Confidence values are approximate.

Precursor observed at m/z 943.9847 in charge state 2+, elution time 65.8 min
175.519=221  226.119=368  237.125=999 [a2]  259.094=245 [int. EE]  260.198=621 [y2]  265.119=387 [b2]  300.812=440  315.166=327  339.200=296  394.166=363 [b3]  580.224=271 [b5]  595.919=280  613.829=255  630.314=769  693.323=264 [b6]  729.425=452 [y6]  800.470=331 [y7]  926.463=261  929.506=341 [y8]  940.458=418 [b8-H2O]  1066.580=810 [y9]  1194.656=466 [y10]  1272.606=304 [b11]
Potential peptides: {"TYEEGLKHEANNLQLK": "confident, 99%"}
Calculated monoisotopic mass: 1885.9534 Da | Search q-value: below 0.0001 | Order not fixed by the main ion series: T1-Y2, E4-G5, N12-Q14, L15-K16

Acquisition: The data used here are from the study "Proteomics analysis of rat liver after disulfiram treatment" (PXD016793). Species of origin: Rattus norvegicus. The proteins had been digested by trypsin. MS instrument: Q Exactive | fragmentation: HCD.